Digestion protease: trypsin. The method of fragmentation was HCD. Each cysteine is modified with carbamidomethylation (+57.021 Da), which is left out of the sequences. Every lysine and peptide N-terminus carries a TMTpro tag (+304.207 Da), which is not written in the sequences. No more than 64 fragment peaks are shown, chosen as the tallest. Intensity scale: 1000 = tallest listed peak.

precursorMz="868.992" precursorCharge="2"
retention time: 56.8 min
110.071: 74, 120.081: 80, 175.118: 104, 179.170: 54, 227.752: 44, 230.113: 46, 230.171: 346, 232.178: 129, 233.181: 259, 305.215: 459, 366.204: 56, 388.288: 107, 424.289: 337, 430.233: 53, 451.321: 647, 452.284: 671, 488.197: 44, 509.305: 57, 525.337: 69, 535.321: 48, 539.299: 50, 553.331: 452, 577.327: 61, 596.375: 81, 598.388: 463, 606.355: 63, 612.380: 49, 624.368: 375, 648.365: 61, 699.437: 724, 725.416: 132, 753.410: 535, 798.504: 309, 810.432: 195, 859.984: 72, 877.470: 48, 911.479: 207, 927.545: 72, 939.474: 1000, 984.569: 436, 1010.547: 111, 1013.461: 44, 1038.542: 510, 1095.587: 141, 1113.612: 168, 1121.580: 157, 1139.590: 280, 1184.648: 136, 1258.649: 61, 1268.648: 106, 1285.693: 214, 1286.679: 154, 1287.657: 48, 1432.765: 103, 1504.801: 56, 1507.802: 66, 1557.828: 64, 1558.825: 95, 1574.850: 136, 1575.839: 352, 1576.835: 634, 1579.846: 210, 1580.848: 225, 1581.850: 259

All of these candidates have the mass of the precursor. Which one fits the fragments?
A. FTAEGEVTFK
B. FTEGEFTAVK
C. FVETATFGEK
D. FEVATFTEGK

FTAEGEVTFK (A). The matched b and y ions number 17 for A, 6 for B, 4 for C and 4 for D.

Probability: 99%
Peak annotations:
- b6, 939.474
- y3, 699.437
- b1, 452.284
- y1, 451.321
- b4, 753.410
- b7, 1038.542
- y2, 598.388
- cleaved tag, 305.215
- b2, 553.331
- y6, 984.569
- b3, 624.368
- a1, 424.289
- y4, 798.504
- b8, 1139.590
- y9, 1285.693
- a6, 911.479
- b5, 810.432
- y7, 1113.612
- b8-H2O, 1121.580
- y8, 1184.648
- a4, 725.416
- a7, 1010.547
- b9-H2O, 1268.648
- a3, 596.375
- F immonium, 120.081
- y5, 927.545
- p-H2O^2, 859.984
- a2, 525.337
- b3-H2O, 606.355
- b2-H2O, 535.321